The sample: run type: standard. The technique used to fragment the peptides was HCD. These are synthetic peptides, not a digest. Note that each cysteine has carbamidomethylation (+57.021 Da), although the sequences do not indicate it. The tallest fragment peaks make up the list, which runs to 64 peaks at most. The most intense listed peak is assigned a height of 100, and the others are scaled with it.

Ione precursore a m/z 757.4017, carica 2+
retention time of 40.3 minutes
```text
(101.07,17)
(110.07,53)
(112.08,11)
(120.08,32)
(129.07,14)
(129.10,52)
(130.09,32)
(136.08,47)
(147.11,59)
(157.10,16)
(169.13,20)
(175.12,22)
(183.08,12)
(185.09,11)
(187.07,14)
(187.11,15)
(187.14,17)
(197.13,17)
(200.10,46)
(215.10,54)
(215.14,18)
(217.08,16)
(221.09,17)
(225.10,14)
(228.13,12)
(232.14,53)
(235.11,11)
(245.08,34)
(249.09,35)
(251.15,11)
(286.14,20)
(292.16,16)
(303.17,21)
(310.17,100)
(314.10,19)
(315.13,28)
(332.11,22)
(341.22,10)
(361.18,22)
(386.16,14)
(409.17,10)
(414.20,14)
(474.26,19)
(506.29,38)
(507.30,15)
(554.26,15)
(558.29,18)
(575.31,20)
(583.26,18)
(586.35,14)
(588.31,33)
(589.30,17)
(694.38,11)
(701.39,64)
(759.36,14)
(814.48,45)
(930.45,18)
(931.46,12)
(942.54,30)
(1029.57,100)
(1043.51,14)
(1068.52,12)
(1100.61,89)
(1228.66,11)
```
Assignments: 101.07: immonium Q | 175.12: y1+ | 187.11: a2+ | 215.10: b2+ | 232.14: y2+ | 286.14: b3+ | 315.13: int. DAQ | 341.22: int. LLN | 361.18: y3+ | 386.16: int. DAQA | 414.20: b4+ | 474.26: y4+ | 506.29: y9-H2O++ | 554.26: b6-H2O+ | 588.31: y5+ | 701.39: y6+ | 814.48: y7+ | 942.54: y8+ | 1029.57: y9+ | 1100.61: y10+ | 1228.66: y11+
Peptide: VDAQASQLLNLEGR
Assignment confidence: 0.99
Error: -0.5 ppm
Explained intensity: 42%
Bond coverage: 12 of 13
Residues the ladder does not order: V1-D2